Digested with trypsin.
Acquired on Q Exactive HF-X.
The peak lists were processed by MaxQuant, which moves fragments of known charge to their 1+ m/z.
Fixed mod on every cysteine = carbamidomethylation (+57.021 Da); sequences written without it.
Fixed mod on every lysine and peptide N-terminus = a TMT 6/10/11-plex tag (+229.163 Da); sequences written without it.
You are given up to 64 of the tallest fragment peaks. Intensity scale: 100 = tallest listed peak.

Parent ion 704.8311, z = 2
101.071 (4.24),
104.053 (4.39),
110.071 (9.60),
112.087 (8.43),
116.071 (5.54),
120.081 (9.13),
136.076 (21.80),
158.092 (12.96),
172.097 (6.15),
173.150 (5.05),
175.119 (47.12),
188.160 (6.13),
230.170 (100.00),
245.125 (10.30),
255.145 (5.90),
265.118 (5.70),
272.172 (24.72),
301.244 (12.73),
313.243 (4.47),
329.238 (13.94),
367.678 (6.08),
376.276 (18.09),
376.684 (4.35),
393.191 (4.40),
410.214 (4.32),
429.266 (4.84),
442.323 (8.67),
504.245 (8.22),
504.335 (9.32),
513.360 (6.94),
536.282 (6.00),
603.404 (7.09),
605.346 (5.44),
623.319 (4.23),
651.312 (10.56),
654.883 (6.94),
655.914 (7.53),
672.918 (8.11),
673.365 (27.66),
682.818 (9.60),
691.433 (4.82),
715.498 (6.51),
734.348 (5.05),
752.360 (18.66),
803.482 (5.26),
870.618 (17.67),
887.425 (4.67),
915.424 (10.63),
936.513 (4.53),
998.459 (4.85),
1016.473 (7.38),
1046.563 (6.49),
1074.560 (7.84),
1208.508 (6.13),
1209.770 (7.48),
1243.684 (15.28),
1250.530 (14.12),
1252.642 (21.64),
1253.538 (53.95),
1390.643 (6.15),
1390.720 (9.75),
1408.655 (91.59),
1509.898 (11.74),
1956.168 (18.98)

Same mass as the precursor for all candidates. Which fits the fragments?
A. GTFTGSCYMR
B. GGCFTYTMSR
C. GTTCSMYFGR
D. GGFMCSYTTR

The answer is GGCFTYTMSR, option B.

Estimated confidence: firm
Peak labels: y1 +R 175.119, y3 +MS 393.191, b3 +GGC 504.245, b4 +F 651.312, b5 +T 752.360, b6 +Y 915.424, b7 +T 1016.473, y1-NH3 158.092, y2-NH3 245.125, b5-H2O 734.348, b7-H2O 998.459, a4 623.319, a6 887.425, precursor 1408.655, immonium M 104.053, immonium R-NH3 112.087, immonium F 120.081, immonium Y 136.076, intact tag 230.170